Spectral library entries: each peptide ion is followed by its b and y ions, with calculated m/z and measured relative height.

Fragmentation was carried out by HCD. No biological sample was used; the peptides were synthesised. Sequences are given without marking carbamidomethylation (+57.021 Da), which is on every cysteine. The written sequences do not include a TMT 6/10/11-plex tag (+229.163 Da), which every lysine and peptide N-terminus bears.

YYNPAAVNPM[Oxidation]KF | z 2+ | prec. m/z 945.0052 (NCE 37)
Peak: 393.234, Intensity: 58 = b1
Peak: 523.344, Intensity: 18 = y2
Peak: 556.297, Intensity: 38 = b2
Peak: 670.340, Intensity: 100 = b3
Peak: 767.432, Intensity: 29 = y4
Peak: 838.430, Intensity: 36 = b5
Peak: 862.466, Intensity: 8 = b11 2+
Peak: 881.475, Intensity: 28 = y5
Peak: 909.467, Intensity: 63 = b6
Peak: 980.544, Intensity: 16 = y6
Peak: 1008.535, Intensity: 42 = b7
Peak: 1051.581, Intensity: 8 = y7
Peak: 1122.578, Intensity: 50 = b8
Peak: 1219.671, Intensity: 12 = y9

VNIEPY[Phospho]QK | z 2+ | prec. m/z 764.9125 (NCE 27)
Peak: 329.239, Intensity: 31 = b1
Peak: 376.276, Intensity: 13 = y1
Peak: 422.712, Intensity: 3 = y4 2+
Peak: 443.282, Intensity: 18 = b2
Peak: 504.334, Intensity: 2 = y2
Peak: 556.366, Intensity: 33 = b3
Peak: 685.408, Intensity: 100 = b4
Peak: 844.417, Intensity: 90 = y4
Peak: 973.459, Intensity: 7 = y5
Peak: 1086.543, Intensity: 6 = y6
Peak: 1153.549, Intensity: 3 = b7
Peak: 1200.586, Intensity: 16 = y7

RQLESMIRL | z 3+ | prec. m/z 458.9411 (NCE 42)
Peak: 132.102, Intensity: 17 = y1
Peak: 193.639, Intensity: 40 = b1 2+
Peak: 257.669, Intensity: 19 = b2 2+
Peak: 288.203, Intensity: 38 = y2
Peak: 314.211, Intensity: 5 = b3 2+
Peak: 378.732, Intensity: 57 = b4 2+
Peak: 386.271, Intensity: 50 = b1
Peak: 401.287, Intensity: 24 = y3
Peak: 422.248, Intensity: 100 = b5 2+
Peak: 487.768, Intensity: 60 = b6 2+
Peak: 532.328, Intensity: 19 = y4
Peak: 544.310, Intensity: 14 = b7 2+
Peak: 619.360, Intensity: 64 = y5
Peak: 748.402, Intensity: 57 = y6
Peak: 756.457, Intensity: 10 = b4
Peak: 843.489, Intensity: 21 = b5
Peak: 861.486, Intensity: 14 = y7
Peak: 974.529, Intensity: 10 = b6
Peak: 989.545, Intensity: 7 = y8

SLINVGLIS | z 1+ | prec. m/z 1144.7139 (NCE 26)
Peak: 317.202, Intensity: 3 = b1
Peak: 430.286, Intensity: 11 = b2
Peak: 543.370, Intensity: 30 = b3
Peak: 657.413, Intensity: 34 = b4
Peak: 756.482, Intensity: 63 = b5
Peak: 813.503, Intensity: 27 = b6
Peak: 926.587, Intensity: 76 = b7
Peak: 1039.671, Intensity: 100 = b8